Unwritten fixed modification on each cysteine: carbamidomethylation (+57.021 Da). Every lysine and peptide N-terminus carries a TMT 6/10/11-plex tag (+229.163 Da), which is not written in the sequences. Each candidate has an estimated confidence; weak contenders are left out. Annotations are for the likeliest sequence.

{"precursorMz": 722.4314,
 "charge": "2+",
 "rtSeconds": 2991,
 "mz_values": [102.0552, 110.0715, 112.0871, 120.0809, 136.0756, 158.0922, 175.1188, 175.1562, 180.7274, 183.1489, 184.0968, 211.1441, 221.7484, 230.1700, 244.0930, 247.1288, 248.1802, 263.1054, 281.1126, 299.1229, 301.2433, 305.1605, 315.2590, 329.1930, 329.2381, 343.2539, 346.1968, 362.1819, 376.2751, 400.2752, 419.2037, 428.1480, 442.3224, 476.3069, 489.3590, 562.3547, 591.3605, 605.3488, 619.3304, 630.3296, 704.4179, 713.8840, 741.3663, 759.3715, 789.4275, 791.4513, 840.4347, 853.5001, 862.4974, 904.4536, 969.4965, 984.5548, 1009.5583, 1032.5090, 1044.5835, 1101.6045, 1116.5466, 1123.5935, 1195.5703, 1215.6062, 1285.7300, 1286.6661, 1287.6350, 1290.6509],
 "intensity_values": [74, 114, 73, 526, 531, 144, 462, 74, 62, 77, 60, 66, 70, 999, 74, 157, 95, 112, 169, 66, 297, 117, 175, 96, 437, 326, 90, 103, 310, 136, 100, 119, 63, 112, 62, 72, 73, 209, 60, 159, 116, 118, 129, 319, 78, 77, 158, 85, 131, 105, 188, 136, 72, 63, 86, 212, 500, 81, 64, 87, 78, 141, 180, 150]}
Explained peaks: y1 +R 175.1188 | y5 591.3605 | y10 1044.5835 | y11 +G 1101.6045 | b1 +L 343.2539 | b2 +G 400.2752 | b7 853.5001 | y1-NH3 158.0922 | y2-NH3 305.1605 | y3-NH3 362.1819 | a1 315.2590 | imm. E 102.0552 | imm. R-NH3 112.0871 | imm. F 120.0809 | tag ion 230.1700
Sequence: LGPAVGELVGFR 65%
Precursor neutral mass: 1442.848 Da

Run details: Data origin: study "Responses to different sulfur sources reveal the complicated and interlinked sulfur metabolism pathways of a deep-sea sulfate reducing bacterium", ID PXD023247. Sample: Oceanidesulfovibrio marinus. The sample: run type: fraction series; strain: CS1; material: cells. The proteins had been digested by trypsin. MS instrument: Q Exactive Plus | fragmentation: HCD.